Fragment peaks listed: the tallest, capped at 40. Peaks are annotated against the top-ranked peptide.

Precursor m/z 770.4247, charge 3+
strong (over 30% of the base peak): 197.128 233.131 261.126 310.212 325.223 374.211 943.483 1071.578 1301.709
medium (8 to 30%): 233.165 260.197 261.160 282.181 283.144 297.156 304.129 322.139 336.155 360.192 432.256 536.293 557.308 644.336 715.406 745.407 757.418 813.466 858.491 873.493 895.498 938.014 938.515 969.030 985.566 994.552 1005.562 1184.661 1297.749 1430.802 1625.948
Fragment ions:
- 260.197: y2 +LK
- 745.407: y6
- 858.491: y7 +I
- 1005.562: y8 +F
- 1301.709: y11 +PAQ
- 715.406: y12^2 +K
- 813.466: y14^2 +PV
- 261.126: b2 +M(+15.99)L
- 374.211: b3 +L
- 197.128: b2-CH4SO
- 310.212: b3-CH4SO
- 233.131: a2
- 233.165: LF-CO internal
- 261.160: LF internal
- 297.156: PAQ internal
- 325.223: PVK internal
- 360.192: YPV internal
- 557.308: PAQFI internal
Top candidate: M(+15.99)LLFYPVKPAQFIENELLK, probability 99%
Modified residues: oxidation on M1; Elemental formula: C111H173N23O28S; Precursor error: -0.8 ppm; Bond coverage: 9 of 18; Source protein: Uncharacterized protein (CT1924, Q8KB65); Taxon: Chlorobaculum tepidum; Observed mass: 2308.252 Da; Residues the ladder does not order: M1-L2, F4-Y5, P6-V7, P9-Q11, E14-L17, L18-K19
Probable co-eluting peptide: SSFLETAYLLIKGELPDKER, 3+, precursor 770.42. Ions: b3 322.139, y3 432.256, y5 644.336, y6 757.418, y8 943.483, y9 1071.578, y10 1184.661, y11 1297.749

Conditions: Taxon: Chlorobaculum tepidum TLS. Sample details: material: whole cell lysate; time: 40 hours post incubation. The proteins were cleaved with trypsin. Method used for fragmentation: HCD.